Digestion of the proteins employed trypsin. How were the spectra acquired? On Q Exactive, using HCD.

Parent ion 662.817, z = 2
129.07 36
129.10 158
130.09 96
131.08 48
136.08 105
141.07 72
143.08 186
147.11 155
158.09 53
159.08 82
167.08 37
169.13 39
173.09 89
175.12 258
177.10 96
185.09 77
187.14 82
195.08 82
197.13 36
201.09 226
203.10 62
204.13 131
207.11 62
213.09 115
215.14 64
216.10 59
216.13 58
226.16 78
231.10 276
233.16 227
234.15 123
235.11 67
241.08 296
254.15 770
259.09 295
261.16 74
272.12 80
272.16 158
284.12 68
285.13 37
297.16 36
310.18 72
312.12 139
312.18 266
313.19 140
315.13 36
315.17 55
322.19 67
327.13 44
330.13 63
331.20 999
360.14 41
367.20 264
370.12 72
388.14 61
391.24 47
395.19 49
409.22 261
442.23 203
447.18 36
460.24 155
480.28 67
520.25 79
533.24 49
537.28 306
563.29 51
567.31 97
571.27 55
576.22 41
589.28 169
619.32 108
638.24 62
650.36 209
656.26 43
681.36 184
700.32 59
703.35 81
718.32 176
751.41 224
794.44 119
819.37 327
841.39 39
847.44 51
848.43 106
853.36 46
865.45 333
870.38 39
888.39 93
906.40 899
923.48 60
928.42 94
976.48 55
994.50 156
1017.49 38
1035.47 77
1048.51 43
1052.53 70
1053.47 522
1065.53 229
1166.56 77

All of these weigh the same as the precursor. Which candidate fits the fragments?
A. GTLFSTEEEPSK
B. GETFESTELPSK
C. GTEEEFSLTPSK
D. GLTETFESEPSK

(A)
Count the b and y ions that match: 12 for A, 3 for B, 5 for C and 6 for D.

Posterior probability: 99%
What each peak is: 147.11 (y1 +K) | 234.15 (y2 +S) | 331.20 (y3 +P) | 460.24 (y4 +E) | 589.28 (y5 +E) | 718.32 (y6 +E) | 819.37 (y7 +T) | 906.40 (y8 +S) | 1053.47 (y9 +F) | 1166.56 (y10 +L) | 159.08 (b2 +GT) | 272.16 (b3 +L) | 129.10 (y1-H2O) | 130.09 (y1-NH3) | 216.13 (y2-H2O) | 313.19 (y3-H2O) | 442.23 (y4-H2O) | 571.27 (y5-H2O) | 700.32 (y6-H2O) | 888.39 (y8-H2O) | 1035.47 (y9-H2O) | 141.07 (b2-H2O) | 254.15 (b3-H2O) | 131.08 (a2) | 167.08 (internal-PS-H2O) | 185.09 (internal-PS) | 187.14 (internal-TL-CO) | 197.13 (internal-TL-H2O) | 203.10 (internal-TE-CO) | 207.11 (internal-FS-CO) | 213.09 (internal-TE-H2O) | 215.14 (internal-TL) | 231.10 (internal-TE) | 233.16 (internal-LF-CO) | 235.11 (internal-FS) | 241.08 (internal-EE-H2O) | 259.09 (internal-EE) | 261.16 (internal-LF) | 360.14 (internal-TEE) | 370.12 (internal-EEE-H2O) | 388.14 (internal-EEE)